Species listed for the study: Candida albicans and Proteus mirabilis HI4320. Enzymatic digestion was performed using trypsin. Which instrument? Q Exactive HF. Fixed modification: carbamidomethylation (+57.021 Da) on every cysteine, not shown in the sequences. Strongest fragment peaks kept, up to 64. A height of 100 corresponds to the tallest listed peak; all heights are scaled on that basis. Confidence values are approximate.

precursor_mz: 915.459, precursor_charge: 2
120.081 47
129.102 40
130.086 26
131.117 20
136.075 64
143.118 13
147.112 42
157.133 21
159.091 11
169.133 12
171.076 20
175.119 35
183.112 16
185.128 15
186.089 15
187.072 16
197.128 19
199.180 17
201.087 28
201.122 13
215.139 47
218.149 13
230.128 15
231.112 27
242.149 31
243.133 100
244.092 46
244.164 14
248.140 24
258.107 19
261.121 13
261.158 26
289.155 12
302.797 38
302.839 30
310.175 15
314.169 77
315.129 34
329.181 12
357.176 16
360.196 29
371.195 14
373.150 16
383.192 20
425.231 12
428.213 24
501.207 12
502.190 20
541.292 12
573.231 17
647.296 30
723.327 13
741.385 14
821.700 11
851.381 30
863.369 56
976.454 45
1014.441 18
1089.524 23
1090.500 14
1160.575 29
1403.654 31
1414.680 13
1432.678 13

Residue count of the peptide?
Peptide length = 16 residues.

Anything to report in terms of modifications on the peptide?
No, none.

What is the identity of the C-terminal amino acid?
Residue: glutamate (E).

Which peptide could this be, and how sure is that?
IEAINEALISEVREDE - 99%

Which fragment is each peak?
mz,ion
647.296,y5
863.369,y7
976.454,y8
1160.575,y10
1403.654,y12
243.133,b2
314.169,b3
541.292,b5
215.139,a2
315.129,internal-NEA
357.176,internal-INE
428.213,internal-EAIN